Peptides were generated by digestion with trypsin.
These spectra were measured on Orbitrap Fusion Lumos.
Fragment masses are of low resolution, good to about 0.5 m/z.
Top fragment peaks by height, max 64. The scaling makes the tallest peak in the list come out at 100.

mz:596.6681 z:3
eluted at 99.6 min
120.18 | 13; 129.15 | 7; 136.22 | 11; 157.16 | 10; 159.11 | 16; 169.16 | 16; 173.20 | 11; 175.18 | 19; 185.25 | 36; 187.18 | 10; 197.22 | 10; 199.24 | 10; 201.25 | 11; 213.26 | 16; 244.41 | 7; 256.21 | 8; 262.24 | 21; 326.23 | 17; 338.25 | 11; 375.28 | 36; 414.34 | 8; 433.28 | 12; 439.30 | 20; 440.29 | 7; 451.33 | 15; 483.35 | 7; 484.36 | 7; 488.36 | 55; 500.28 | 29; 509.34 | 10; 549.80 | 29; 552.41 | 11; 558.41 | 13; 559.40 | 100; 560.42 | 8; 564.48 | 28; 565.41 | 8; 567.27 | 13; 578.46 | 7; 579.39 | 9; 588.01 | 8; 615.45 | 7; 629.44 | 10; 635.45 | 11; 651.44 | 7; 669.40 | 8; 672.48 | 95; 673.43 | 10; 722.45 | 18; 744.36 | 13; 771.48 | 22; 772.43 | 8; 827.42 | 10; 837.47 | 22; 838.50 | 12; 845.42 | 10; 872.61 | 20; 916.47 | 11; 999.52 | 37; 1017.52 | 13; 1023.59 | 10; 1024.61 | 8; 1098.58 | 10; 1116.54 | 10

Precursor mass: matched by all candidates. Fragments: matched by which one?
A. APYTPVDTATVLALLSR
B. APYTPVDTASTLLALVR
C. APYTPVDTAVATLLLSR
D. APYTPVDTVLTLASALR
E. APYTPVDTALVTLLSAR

Candidate A. Matches (b and y ions) = 17 for A, 8 for B, 12 for C, 6 for D and 9 for E.

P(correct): 99%
Labelled peaks:
mz,ion
136.22,imm Y
157.16,y1-H2O
169.16,b2
175.18,y1
262.24,y2
375.28,y3
414.34,b8-H2O^2
433.28,b4
488.36,y4
500.28,b10-H2O^2
509.34,b10^2
549.80,b11-H2O^2
559.40,y5
560.42,y5 isotope
615.45,b12^2
629.44,b6
669.40,y13-H2O^2
672.48,y6
673.43,y6 isotope
744.36,b7
771.48,y7
772.43,y7 isotope
827.42,b8-H2O
845.42,b8
872.61,y8
916.47,b9
999.52,b10-H2O
1017.52,b10
1098.58,b11-H2O
1116.54,b11